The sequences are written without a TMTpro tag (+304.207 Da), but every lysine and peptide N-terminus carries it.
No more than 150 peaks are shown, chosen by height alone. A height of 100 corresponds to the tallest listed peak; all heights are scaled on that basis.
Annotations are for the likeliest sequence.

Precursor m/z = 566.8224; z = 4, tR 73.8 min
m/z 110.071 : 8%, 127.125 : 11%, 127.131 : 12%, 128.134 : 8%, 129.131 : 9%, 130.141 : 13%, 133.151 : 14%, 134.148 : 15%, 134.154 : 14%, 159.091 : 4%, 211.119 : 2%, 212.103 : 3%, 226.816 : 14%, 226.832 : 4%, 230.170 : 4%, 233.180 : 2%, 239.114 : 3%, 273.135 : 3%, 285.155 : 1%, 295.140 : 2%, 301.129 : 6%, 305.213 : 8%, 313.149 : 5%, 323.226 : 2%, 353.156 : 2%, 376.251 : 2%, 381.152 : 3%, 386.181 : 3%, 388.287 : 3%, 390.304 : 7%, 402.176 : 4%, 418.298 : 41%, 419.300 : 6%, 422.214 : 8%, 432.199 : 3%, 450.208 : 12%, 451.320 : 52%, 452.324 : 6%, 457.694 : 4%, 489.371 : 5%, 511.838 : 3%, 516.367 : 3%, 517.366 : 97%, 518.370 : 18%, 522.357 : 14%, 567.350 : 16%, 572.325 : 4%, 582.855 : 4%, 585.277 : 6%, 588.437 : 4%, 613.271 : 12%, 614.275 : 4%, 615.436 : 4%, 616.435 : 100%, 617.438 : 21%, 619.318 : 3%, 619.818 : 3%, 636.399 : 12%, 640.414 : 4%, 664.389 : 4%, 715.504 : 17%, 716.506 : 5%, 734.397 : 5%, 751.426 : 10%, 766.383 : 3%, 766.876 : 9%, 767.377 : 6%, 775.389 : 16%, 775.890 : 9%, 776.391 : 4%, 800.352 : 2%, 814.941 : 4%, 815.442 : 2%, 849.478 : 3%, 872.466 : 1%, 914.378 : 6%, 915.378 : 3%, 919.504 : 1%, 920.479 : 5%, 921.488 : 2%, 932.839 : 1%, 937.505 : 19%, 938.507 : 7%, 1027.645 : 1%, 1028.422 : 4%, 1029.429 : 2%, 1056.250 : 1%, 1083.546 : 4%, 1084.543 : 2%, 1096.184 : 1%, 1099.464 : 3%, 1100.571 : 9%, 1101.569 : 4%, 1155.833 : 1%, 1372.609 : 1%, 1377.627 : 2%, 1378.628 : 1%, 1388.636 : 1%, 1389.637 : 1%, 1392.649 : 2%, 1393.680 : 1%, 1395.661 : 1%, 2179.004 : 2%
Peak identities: 451.320 is y1 +K | 522.357 is y2 +A | 636.399 is y3 +N | 751.426 is y4 +D | 937.505 is y5 +W | 1100.571 is y6 +Y | 619.318 is y7 2+ +H | 775.389 is y10 2+ +PNT | 418.298 is b1 +L | 517.366 is b2 +V | 616.435 is b3 +V | 715.504 is b4 +V | 1027.645 is b7 +PNT | 582.855 is b8 2+ +H | 664.389 is b9 2+ +Y | 814.941 is b11 2+ +WD | 734.397 is y4-NH3 | 920.479 is y5-NH3 | 1083.546 is y6-NH3 | 766.383 is y10-H2O 2+ | 766.876 is y10-NH3 2+ | 390.304 is a1 | 489.371 is a2 | 588.437 is a3 | 211.119 is internal TH-CO | 212.103 is internal PN | 239.114 is internal TH | 273.135 is internal HY-CO | 295.140 is internal PNT-H2O | 301.129 is internal HY | 313.149 is internal PNT | 353.156 is internal NTH | 402.176 is internal THY | 450.208 is internal PNTH | 613.271 is internal PNTHY | 110.071 is immonium H | 159.091 is immonium W | 305.213 is intact tag | 127.125 is reporter | 127.131 is reporter | 128.134 is reporter | 129.131 is reporter | 130.141 is reporter | 133.151 is reporter | 134.148 is reporter | 134.154 is reporter | 419.300 is b1 isotope | 452.324 is y1 isotope | 518.370 is b2 isotope | 614.275 is internal PNTHY isotope | 617.438 is b3 isotope | 619.818 is y7 2+ isotope | 716.506 is b4 isotope | 767.377 is y10-NH3 2+ isotope | 775.890 is y10 2+ isotope | 776.391 is y10 2+ 2nd isotope | 815.442 is b11 2+ isotope | 921.488 is y5-NH3 isotope | 938.507 is y5 isotope | 1084.543 is y6-NH3 isotope | 1101.569 is y6 isotope
Rank 1: LVVVPNTHYWDNAK [99%]
PTMs: only the fixed ones
Molecular formula: C93[13C]14H164N22[15N]4O27
Calculated mass: 2263.2610 Da
Precursor mass error: -0.2 ppm
Explained intensity: 84%
Cleavages seen: 11 of 13
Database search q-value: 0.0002
Measured neutral mass: 2263.260 Da
Order not shown by the fragments: P5-T7

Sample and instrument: Digestion enzyme: trypsin. The instrument in this experiment was Orbitrap Fusion Lumos.